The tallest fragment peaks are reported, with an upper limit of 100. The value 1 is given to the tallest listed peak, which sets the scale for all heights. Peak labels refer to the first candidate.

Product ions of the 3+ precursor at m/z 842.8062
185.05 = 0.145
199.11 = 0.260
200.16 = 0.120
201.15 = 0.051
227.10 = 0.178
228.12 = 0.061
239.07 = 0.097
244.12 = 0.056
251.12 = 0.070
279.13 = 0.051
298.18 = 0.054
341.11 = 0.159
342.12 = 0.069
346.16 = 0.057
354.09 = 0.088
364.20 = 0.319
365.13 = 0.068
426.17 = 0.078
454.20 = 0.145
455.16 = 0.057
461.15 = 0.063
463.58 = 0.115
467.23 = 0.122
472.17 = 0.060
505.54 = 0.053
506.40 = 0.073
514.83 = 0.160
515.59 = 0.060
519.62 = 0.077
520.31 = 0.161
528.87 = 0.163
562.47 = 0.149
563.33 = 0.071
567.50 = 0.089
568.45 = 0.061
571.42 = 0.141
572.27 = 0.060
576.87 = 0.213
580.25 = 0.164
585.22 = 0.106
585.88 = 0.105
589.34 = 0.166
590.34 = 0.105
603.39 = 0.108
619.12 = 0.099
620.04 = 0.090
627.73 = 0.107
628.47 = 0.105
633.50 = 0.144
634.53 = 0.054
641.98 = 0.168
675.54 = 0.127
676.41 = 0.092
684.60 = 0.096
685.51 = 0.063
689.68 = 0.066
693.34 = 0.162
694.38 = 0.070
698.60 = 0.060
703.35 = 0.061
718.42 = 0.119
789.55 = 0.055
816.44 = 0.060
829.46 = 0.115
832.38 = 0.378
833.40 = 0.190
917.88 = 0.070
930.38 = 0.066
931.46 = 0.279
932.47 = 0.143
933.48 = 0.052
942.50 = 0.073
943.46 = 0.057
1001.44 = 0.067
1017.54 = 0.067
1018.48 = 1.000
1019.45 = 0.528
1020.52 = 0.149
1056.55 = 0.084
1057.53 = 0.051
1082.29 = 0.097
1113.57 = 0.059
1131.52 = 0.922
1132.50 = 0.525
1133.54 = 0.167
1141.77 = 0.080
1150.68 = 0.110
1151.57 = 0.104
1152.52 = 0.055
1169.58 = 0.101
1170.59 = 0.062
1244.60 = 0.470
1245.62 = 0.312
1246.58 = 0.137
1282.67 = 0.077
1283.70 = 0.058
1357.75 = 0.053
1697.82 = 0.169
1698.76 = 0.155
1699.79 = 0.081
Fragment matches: 185.05 y(1)+, 199.11 a(2)+, 227.10 b(2)+, 298.18 y(2)+, 346.16 b(3)-H2O+, 364.20 b(3)+, 365.13 b(3)+ M+1, 461.15 y(3)+, 580.25 b(5)+, 585.22 b(10)++, 589.34 y(4)+, 641.98 b(11)++, 693.34 b(6)+, 694.38 b(6)+ M+1, 698.60 b(12)++, 718.42 y(5)+, 789.55 b(14)-H2O++, 829.46 b(7)+, 832.38 y(6)+, 833.40 y(6)+ M+1, 931.46 y(7)+, 932.47 y(7)+ M+1, 1001.44 y(8)-NH3+, 1018.48 y(8)+, 1019.45 y(8)+ M+1, 1082.29 y(18)++, 1113.57 y(9)-H2O+, 1131.52 y(9)+, 1132.50 y(9)+ M+1, 1141.77 y(19)-H2O++, 1150.68 y(19)++, 1169.58 b(10)+, 1170.59 b(10)+ M+1, 1244.60 y(10)+, 1245.62 y(10)+ M+1, 1282.67 b(11)+, 1283.70 b(11)+ M+1, 1357.75 y(11)+, 1697.82 y(14)+, 1698.76 y(14)+ M+1
Call: IIHTDIK(+8.01)PENILLSVNEQYIR(+10.01) (confidence 99%)
Modifications: a heavy SILAC label on K7 and a heavy SILAC label on R21 | Formula: C101[13C]12H186N24[15N]6O34 | Theoretical neutral mass: 2525.3972 Da | Bond coverage: 16 of 20 | Organism: Homo sapiens | Precursor neutral mass: 2525.397 Da

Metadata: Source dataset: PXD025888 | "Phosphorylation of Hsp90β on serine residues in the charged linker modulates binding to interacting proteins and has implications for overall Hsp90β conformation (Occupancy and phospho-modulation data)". The analysed material came from Homo sapiens. These spectra were measured on Orbitrap Fusion. MS2 resolution: low (0.5 m/z tolerance).